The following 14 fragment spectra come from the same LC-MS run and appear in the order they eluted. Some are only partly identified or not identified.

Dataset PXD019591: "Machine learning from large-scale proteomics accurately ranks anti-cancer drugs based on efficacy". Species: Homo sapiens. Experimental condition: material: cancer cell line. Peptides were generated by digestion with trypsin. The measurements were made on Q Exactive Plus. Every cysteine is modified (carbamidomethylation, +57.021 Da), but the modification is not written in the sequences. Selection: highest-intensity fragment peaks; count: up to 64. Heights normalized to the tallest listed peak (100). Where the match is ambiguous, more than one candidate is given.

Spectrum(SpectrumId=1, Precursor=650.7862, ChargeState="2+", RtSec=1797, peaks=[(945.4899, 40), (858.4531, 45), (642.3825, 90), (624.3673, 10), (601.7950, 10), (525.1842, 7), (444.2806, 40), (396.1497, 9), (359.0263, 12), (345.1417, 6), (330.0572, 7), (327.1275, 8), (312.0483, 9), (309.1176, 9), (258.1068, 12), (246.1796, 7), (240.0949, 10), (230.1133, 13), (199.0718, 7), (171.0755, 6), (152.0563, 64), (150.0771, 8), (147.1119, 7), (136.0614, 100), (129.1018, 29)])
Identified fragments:
y1: 147.1119
y2: 246.1796
y4: 444.2806
y6: 642.3825
y8: 858.4531
y9: 945.4899
y1-H2O: 129.1018
y6-H2O: 624.3673
b3-H3PO4: 258.1068
b4-H3PO4: 345.1417
p-H3PO4²⁺: 601.7950
Possible peptides:
#1 S(+79.97)STSSEPTPTVK (0.50)
#2 SS(+79.97)TSSEPTPTVK (0.45)
Same sequence; the site is what is uncertain.

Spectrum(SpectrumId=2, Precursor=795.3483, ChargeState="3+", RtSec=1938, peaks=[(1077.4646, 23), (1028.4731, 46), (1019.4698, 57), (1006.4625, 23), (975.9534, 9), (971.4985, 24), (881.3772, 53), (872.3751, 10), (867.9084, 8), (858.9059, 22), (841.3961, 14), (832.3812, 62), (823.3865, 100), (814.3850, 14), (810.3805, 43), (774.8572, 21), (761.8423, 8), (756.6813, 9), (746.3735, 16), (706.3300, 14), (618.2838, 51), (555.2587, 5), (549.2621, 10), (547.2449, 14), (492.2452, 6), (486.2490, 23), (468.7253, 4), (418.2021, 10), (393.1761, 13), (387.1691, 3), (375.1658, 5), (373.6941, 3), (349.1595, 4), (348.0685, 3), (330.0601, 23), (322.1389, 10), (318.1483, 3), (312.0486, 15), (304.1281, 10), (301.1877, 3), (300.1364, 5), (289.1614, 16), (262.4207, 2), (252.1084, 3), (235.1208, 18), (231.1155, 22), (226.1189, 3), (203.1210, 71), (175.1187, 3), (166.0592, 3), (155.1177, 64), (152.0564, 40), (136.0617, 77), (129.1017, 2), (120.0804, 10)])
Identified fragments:
y1: 175.1187
y3: 289.1614
y4: 418.2021
y5: 547.2449
y6: 618.2838
y7: 746.3735
y7²⁺: 373.6941
y9: 971.4985
y9²⁺: 486.2490
y16²⁺: 881.3772
y20²⁺: 1077.4646
b2: 231.1155
b3: 318.1483
y16-H2O²⁺: 872.3751
y17-H3PO4²⁺: 867.9084
y20-H3PO4²⁺: 1028.4731
b3-H2O: 300.1364
b4-H2O: 387.1691
a2: 203.1210
int(PQ): 226.1189
int(PH): 235.1208
int(HN): 252.1084
int(SSF-H2O): 304.1281
int(SSF): 322.1389
int(PHN): 349.1595
int(SSFA): 393.1761
imm F: 120.0804
Possible peptides:
#1 VMSSFAPHNSSTS(+79.97)PQKAEEGGR (0.65)
#2 VMSSFAPHNSS(+79.97)TSPQKAEEGGR (0.15)
#3 VMSSFAPHNSST(+79.97)SPQKAEEGGR (0.10)
#4 VMSSFAPHNS(+79.97)STSPQKAEEGGR (0.10)
Same sequence; the site is what is uncertain.

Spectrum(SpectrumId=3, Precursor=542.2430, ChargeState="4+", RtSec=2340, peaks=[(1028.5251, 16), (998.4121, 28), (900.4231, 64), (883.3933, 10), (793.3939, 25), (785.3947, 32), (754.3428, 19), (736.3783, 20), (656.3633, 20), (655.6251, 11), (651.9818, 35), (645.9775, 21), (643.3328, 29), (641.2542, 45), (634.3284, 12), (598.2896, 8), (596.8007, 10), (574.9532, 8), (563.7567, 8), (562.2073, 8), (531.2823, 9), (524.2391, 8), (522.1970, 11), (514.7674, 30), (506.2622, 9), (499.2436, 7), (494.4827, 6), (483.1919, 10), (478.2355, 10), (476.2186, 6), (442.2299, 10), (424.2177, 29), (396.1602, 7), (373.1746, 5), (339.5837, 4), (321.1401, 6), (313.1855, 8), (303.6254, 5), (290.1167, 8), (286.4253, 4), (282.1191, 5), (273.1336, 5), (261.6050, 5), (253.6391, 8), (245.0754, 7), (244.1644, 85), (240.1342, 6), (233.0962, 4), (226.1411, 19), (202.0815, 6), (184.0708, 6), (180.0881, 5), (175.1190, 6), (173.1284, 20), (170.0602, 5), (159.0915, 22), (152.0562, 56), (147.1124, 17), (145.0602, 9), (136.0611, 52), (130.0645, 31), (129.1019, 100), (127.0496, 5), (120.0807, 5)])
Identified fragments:
y1: 147.1124
y2: 244.1644
y5: 641.2542
y6: 754.3428
y7: 883.3933
y8: 998.4121
y9²⁺: 563.7567
y17³⁺: 655.6251
b3: 202.0815
b6: 483.1919
y1-H2O: 129.1019
y3-H3PO4: 313.1855
y4-H3PO4: 442.2299
y4-H2O: 522.1970
y4-H2O²⁺: 261.6050
y6-H3PO4: 656.3633
y7-H3PO4: 785.3947
y8-H3PO4: 900.4231
y9-H3PO4: 1028.5251
y9-H3PO4²⁺: 514.7674
y12-H3PO4²⁺: 643.3328
y13-H3PO4²⁺: 736.3783
y14-H3PO4²⁺: 793.3939
b3-H2O: 184.0708
b6-H2O²⁺: 233.0962
b7-H2O²⁺: 290.1167
int(GS-H2O): 127.0496
int(GS): 145.0602
int(DE): 245.0754
int(GSH): 282.1191
int(GSHN): 396.1602
imm W: 159.0915
Possible peptides:
#1 GGSGSHNWGTVKDELTES(+79.97)PK (0.99)
Precursor mass error: +0.1 ppm
Matched intensity: 62%

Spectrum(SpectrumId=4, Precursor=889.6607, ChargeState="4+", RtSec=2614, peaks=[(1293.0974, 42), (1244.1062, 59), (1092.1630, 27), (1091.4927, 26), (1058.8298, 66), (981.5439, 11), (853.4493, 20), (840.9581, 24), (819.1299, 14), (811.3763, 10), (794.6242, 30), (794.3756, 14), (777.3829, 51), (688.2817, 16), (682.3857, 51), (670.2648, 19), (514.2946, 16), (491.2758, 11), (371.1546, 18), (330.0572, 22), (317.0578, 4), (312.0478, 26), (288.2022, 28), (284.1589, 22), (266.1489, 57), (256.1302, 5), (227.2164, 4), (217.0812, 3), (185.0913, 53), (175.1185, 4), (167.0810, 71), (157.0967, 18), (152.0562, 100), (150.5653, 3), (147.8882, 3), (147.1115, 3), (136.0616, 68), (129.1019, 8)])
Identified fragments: none
Possible peptides: unknown

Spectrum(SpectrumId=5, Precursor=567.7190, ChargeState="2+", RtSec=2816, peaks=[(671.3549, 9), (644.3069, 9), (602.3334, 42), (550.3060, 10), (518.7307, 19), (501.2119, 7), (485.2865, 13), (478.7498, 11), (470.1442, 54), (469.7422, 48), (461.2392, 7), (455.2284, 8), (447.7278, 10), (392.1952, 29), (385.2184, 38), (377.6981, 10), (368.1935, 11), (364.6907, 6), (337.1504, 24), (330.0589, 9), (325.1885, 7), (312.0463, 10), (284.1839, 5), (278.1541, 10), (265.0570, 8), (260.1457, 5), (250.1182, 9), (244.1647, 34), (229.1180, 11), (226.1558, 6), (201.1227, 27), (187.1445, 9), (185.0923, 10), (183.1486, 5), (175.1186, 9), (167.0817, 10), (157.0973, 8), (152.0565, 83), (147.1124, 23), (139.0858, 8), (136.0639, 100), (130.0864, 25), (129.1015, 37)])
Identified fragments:
y1: 147.1124
y2: 278.1541
y3: 392.1952
y5: 602.3334
b2: 265.0570
y1-H2O: 129.1015
y1-NH3: 130.0864
y6-H3PO4: 671.3549
b2-H3PO4: 167.0817
p-H3PO4²⁺: 518.7307
int(PLN): 325.1885
Possible peptides:
#1 S(+79.97)PTS(+79.97)PLNMK (0.90)
Precursor mass error: +0.5 ppm
Matched intensity: 26%

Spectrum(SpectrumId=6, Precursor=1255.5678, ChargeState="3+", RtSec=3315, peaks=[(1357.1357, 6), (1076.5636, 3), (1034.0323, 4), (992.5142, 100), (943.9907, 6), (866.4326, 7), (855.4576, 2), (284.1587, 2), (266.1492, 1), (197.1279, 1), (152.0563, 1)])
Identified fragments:
y7: 866.4326
y9: 1076.5636
y16²⁺: 943.9907
y17²⁺: 992.5142
y18-H3PO4²⁺: 1034.0323
b2-H2O: 197.1279
b3-H3PO4: 284.1587
b9-H3PO4: 855.4576
Possible peptides:
#1 ITS(+79.97)VSTGNLCTEEQT(+79.97)PPPRPEAYPIPTQTYTR (0.15)
#2 ITSVS(+79.97)TGNLCTEEQT(+79.97)PPPRPEAYPIPTQTYTR (0.15)
#3 IT(+79.97)SVSTGNLCTEEQT(+79.97)PPPRPEAYPIPTQTYTR (0.15)
#4 ITSVST(+79.97)GNLCTEEQT(+79.97)PPPRPEAYPIPTQTYTR (0.05)
Same sequence; the site is what is uncertain.

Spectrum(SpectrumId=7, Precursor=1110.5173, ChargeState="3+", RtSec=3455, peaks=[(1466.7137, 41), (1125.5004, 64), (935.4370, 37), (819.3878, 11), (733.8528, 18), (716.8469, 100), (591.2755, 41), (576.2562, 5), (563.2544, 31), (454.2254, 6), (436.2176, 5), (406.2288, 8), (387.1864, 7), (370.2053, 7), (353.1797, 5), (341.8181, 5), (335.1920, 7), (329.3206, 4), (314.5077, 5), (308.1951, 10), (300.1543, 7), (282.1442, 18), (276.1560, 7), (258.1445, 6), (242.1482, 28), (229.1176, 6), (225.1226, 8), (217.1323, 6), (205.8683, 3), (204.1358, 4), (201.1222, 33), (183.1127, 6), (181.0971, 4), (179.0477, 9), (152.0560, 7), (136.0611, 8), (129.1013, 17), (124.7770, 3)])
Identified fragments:
y3: 335.1920
y4: 406.2288
y9: 935.4370
y14: 1466.7137
y14²⁺: 733.8528
b2: 229.1176
b3: 300.1543
y1-H2O: 129.1013
y16-NH3²⁺: 819.3878
b3-H2O: 282.1442
b4-H2O: 353.1797
b5-H2O: 454.2254
a2: 201.1222
int(VAA): 242.1482
Possible peptides:
#1 EVAATEEDVTRLPS(+79.97)PTSPFSSLSQDQAATSK (0.35)
#2 EVAATEEDVTRLPSPTS(+79.97)PFSSLSQDQAATSK (0.15)
Same sequence; the site is what is uncertain.

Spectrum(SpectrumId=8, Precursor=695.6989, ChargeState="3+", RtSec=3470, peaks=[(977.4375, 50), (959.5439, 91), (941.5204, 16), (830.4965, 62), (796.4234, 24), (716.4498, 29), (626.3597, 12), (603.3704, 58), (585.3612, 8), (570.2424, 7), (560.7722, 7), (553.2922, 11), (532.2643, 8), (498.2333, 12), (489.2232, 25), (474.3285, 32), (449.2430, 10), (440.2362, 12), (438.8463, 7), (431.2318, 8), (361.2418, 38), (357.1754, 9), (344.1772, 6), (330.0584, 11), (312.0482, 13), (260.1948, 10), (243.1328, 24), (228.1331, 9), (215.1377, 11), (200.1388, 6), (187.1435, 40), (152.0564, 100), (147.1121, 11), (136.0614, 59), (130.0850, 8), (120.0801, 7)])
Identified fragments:
y1: 147.1121
y2: 260.1948
y3: 361.2418
y4: 474.3285
y5: 603.3704
y6: 716.4498
y7: 830.4965
y8: 959.5439
y1-NH3: 130.0850
y5-H2O: 585.3612
y8-H2O: 941.5204
b6-H3PO4: 626.3597
b9-H2O²⁺: 498.2333
int(TI-CO): 187.1435
int(NI-CO): 200.1388
int(TI): 215.1377
int(NI): 228.1331
int(IE): 243.1328
int(IEN): 357.1754
Possible peptides:
#1 VSRLS(+79.97)TSTTIENIEITIK (0.25)
#2 VS(+79.97)RLSTSTTIENIEITIK (0.20)
#3 VSRLSTS(+79.97)TTIENIEITIK (0.20)
#4 VSRLSTST(+79.97)TIENIEITIK (0.15)
Same sequence; the site is what is uncertain.

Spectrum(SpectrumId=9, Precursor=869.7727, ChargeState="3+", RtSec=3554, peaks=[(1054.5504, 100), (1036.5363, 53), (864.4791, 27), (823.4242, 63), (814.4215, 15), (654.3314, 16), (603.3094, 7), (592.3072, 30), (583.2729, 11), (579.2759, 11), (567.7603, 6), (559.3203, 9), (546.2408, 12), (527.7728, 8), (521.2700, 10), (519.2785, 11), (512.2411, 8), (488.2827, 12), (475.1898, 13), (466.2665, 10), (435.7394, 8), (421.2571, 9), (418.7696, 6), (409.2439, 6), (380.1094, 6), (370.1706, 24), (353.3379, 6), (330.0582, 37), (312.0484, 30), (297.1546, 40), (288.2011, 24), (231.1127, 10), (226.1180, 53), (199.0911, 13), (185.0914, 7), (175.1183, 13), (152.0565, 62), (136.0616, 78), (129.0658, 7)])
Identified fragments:
y1: 175.1183
y2: 288.2011
y4: 488.2827
y5: 603.3094
y8²⁺: 435.7394
y10: 1054.5504
y10²⁺: 527.7728
y16²⁺: 823.4242
y10-H2O: 1036.5363
y16-H2O²⁺: 814.4215
b4-H2O: 475.1898
b5-H3PO4: 466.2665
b5-H2O: 546.2408
b9-H3PO4: 864.4791
int(PS): 185.0914
int(PQ): 226.1180
int(PQA): 297.1546
int(TPIP): 409.2439
int(PPTPQ): 521.2700
int(PAVDAE): 583.2729
int(PPTPQA): 592.3072
Possible peptides:
#1 T(+79.97)PTLASTPIPPTPQAPSPAVDAEIR (0.85)
Precursor mass error: -1.2 ppm
Matched intensity: 60%

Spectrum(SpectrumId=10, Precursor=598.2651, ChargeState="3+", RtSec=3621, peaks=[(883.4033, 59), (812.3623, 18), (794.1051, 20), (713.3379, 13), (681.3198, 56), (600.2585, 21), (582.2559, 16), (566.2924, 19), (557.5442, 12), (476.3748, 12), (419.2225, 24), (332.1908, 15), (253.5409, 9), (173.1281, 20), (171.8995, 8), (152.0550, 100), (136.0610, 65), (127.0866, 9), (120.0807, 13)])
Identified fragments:
y3: 332.1908
y4: 419.2225
y5: 566.2924
y6: 681.3198
y7: 812.3623
y8: 883.4033
b6-H3PO4: 600.2585
b7-H3PO4: 713.3379
a2: 173.1281
imm F: 120.0807
Possible peptides:
#1 SISENS(+79.97)LVAMDFSGQK (0.40)
#2 S(+79.97)ISENSLVAMDFSGQK (0.35)
#3 SIS(+79.97)ENSLVAMDFSGQK (0.20)
Same sequence; the site is what is uncertain.

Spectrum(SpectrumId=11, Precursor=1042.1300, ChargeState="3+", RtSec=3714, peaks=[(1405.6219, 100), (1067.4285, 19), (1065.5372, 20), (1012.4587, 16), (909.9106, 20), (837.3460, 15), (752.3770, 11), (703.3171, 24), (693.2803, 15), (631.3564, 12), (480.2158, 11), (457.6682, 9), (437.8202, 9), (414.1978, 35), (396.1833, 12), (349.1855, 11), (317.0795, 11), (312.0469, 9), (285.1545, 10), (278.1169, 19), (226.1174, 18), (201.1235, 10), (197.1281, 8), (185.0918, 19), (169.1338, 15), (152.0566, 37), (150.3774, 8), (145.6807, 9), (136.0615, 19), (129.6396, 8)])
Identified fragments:
y2: 278.1169
y5: 693.2803
y7: 837.3460
y9: 1067.4285
y12: 1405.6219
y12²⁺: 703.3171
y16²⁺: 909.9106
b2: 201.1235
b11-H3PO4: 1012.4587
int(PV-CO): 169.1338
int(SP): 185.0918
int(PV): 197.1281
int(QP): 226.1174
int(PSTQ): 414.1978
Possible peptides:
#1 SLSPS(+79.97)PESSASPVPSTQPQLTEGSHFMCV (0.25)
#2 SLS(+79.97)PSPESSASPVPSTQPQLTEGSHFMCV (0.25)
#3 SLSPSPESSAS(+79.97)PVPSTQPQLTEGSHFMCV (0.25)
#4 SLSPSPESS(+79.97)ASPVPSTQPQLTEGSHFMCV (0.05)
Same sequence; the site is what is uncertain.

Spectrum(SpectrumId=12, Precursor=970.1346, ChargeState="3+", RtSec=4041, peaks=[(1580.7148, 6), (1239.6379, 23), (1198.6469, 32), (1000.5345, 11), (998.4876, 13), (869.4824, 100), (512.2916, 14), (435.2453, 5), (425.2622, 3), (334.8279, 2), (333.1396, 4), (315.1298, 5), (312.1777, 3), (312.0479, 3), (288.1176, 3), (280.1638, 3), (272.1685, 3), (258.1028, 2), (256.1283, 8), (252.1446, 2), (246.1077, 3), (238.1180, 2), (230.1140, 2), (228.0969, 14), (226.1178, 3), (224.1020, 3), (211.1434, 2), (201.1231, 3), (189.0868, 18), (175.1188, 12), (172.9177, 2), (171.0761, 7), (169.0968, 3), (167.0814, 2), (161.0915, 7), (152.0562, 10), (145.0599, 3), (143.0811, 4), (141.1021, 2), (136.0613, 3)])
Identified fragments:
y1: 175.1188
y2: 312.1777
y3: 425.2622
y4: 512.2916
y7²⁺: 435.2453
y8: 1000.5345
y10: 1198.6469
y13: 1580.7148
b2: 189.0868
b3: 246.1077
b4: 333.1396
y23-H3PO4²⁺: 1239.6379
b2-H2O: 171.0761
b3-H2O: 228.0969
b4-H2O: 315.1298
a2: 161.0915
int(PA-CO): 141.1021
int(GS): 145.0599
int(PA): 169.0968
int(SL): 201.1231
int(SPA-H2O): 238.1180
int(SPA): 256.1283
Possible peptides:
#1 STGSPASLASNLEISQS(+79.97)PTMPFLSLHR (0.70)
#2 STGSPASLASNLEIS(+79.97)QSPTMPFLSLHR (0.10)
Same sequence; the site is what is uncertain.

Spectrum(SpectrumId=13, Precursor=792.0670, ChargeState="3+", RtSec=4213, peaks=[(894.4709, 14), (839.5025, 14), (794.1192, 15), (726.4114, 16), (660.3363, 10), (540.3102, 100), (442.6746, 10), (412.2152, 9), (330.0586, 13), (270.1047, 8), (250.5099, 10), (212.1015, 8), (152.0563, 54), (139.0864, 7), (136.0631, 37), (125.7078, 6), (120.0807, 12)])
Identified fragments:
y6: 540.3102
y8: 726.4114
y9: 839.5025
b9-H3PO4: 894.4709
int(PN): 212.1015
imm F: 120.0807
Possible peptides:
#1 MTLGT(+79.97)PPTLPNFNALSVPPAGAK (0.40)
#2 MTLGTPPT(+79.97)LPNFNALSVPPAGAK (0.10)
#3 MT(+79.97)LGTPPTLPNFNALSVPPAGAK (0.10)
Same sequence; the site is what is uncertain.

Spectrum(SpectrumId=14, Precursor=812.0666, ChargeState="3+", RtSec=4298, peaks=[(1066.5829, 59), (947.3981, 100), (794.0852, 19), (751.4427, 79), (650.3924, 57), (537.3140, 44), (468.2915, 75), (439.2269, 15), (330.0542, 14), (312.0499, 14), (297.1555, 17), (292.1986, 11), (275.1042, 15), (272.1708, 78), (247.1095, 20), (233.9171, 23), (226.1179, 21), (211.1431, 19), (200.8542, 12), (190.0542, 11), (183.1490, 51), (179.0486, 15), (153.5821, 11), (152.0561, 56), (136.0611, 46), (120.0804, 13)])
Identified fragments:
y2: 272.1708
y4: 468.2915
b3: 226.1179
b4: 297.1555
b6: 439.2269
b11: 947.3981
y5-H3PO4: 537.3140
y6-H3PO4: 650.3924
y7-H3PO4: 751.4427
y10-H3PO4: 1066.5829
int(PL-CO): 183.1490
int(PL): 211.1431
Possible peptides:
#1 GPAAAAAGYGCPLLSDLTLS(+79.97)PVPR (0.90)
Precursor mass error: +0.7 ppm
Matched intensity: 69%